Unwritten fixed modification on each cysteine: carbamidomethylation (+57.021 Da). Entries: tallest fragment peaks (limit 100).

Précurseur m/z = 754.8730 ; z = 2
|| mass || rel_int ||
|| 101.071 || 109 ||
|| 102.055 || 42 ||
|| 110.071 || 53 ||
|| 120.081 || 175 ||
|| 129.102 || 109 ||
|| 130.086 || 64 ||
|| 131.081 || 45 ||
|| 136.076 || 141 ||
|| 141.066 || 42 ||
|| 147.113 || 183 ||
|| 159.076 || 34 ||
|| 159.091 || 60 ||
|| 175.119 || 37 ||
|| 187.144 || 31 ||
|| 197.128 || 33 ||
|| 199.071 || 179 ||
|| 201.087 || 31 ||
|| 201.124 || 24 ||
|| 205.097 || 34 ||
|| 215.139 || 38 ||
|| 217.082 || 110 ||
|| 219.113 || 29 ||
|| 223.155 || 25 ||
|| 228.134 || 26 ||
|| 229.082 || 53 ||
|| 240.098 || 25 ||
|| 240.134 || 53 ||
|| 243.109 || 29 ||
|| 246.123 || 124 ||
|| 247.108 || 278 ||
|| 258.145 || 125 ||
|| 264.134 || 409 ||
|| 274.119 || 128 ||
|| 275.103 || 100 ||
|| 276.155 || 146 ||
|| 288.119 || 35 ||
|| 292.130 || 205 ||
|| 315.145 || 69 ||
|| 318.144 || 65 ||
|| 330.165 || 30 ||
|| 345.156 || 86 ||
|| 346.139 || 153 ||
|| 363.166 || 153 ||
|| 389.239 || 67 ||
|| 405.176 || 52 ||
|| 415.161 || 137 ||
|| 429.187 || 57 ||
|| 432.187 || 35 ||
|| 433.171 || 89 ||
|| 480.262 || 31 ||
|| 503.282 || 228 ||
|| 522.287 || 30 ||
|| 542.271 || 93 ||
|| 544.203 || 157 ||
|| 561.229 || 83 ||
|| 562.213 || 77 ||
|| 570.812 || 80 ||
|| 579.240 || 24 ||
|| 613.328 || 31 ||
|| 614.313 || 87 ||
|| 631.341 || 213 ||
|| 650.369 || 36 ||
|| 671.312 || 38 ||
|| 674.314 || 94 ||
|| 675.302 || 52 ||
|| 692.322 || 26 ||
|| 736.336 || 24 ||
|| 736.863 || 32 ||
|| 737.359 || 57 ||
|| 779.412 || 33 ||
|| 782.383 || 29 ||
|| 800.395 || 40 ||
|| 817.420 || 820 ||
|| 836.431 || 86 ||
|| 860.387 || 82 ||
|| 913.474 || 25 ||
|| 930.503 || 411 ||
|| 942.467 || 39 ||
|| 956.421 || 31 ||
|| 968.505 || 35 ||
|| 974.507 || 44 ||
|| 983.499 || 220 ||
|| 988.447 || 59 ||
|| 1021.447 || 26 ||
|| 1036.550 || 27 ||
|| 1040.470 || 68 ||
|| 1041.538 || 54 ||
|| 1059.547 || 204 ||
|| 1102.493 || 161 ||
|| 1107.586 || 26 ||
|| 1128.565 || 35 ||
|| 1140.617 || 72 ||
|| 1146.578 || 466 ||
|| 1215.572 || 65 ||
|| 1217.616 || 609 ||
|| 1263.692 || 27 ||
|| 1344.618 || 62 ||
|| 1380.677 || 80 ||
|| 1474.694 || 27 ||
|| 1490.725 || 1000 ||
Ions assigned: 101.071 is a1, 102.055 is immonium E, 129.102 is y1-H2O, 130.086 is y1-NH3, 131.081 is int AS-CO, 136.076 is immonium Y, 141.066 is int AS-H2O, 147.113 is y1, 159.076 is int AS, 159.091 is immonium W, 199.071 is int SE-H2O, 217.082 is int SE, 228.134 is int NI, 243.109 is int QN, 258.145 is y2-H2O, 264.134 is a2, 274.119 is b2-H2O, 275.103 is b2-NH3, 276.155 is y2, 288.119 is int ASE, 292.130 is b2, 315.145 is int WQ, 330.165 is int SEI, 345.156 is b3-H2O, 346.139 is b3-NH3, 363.166 is b3, 389.239 is y3, 429.187 is int WQN, 432.187 is b4-H2O, 433.171 is b4-NH3, 503.282 is y4, 542.271 is int IWQN, 561.229 is b5-H2O, 562.213 is b5-NH3, 579.240 is b5, 613.328 is y5-H2O, 614.313 is y5-NH3, 631.341 is y5, 674.314 is b6-H2O, 675.302 is b6-NH3, 692.322 is b6, 800.395 is y6-NH3, 817.420 is y6, 860.387 is b7-H2O, 913.474 is y7-NH3, 930.503 is y7, 988.447 is b8-H2O, 1041.538 is y8-H2O, 1059.547 is y8, 1102.493 is b9-H2O, 1128.565 is y9-H2O, 1146.578 is y9, 1215.572 is b10-H2O, 1217.616 is y10, 1344.618 is b11-H2O, 1380.677 is y11
Putative IDs:
1. QYASEIWQNIEK (99%)
Modifications: none
Error: +0.5 ppm
Intensity explained: 67%
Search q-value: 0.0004
Residues whose order the peaks leave open: none

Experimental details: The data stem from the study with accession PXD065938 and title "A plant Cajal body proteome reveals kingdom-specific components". Organism(s): Nicotiana benthamiana. The sample: material: leaf nuclear fractions and isolated Cajal bodies; extract: fluorescence-activated sorted nuclei and particles, crosslink reversed; method: label-free, Orbitrap Exploris 480, top20 HCD; pooled peak list. The sample was digested using trypsin. Fragment m/z values are singly charged equivalents where a charge could be assigned, and as recorded otherwise.